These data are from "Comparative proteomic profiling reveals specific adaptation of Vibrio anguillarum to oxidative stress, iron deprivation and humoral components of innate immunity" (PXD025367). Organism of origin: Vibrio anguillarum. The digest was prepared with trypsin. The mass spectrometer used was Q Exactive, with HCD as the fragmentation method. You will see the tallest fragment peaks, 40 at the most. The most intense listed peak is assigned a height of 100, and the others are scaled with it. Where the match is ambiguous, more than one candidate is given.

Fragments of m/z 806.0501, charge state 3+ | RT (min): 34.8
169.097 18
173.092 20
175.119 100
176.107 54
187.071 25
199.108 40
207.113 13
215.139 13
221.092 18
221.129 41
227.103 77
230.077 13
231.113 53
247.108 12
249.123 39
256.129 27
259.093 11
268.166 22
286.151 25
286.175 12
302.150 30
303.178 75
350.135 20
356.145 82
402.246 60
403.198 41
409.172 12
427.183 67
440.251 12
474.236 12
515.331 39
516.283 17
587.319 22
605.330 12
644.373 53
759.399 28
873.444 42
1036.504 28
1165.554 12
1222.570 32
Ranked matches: {"FTATIAPEEAYGEYNDELVQR": "99%"}
Modifications: none; Formula: C107H158N26O38; Monoisotopic mass: 2415.1230 Da; Precursor mass error: +2.2 ppm; Share of listed intensity explained: 89%; Bond coverage: 12 of 20; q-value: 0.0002; Neutral mass: 2415.128 Da; Order taken from the database: F1-T2, A3-A6, P7-Y11
Assignments:
y1 +R	175.119
y2 +Q	303.178
y3 +V	402.246
y4 +L	515.331
y5 +E	644.373
y6 +D	759.399
y7 +N	873.444
y8 +Y	1036.504
y9 +E	1165.554
y10 +G	1222.570
b2 +FT	249.123
b6	605.330
y2-NH3	286.151
b2-H2O	231.113
b3-H2O	302.150
b4-H2O	403.198
b5-H2O	516.283
b6-H2O	587.319
a2	221.129
internal AP	169.097
internal TA	173.092
internal GE	187.071
internal PE-CO	199.108
internal TI	215.139
internal YG	221.092
internal PE	227.103
internal ND	230.077
internal EE	259.093
internal ATI-H2O	268.166
internal ATI	286.175
internal YGE	350.135
internal PEE	356.145
internal APEE	427.183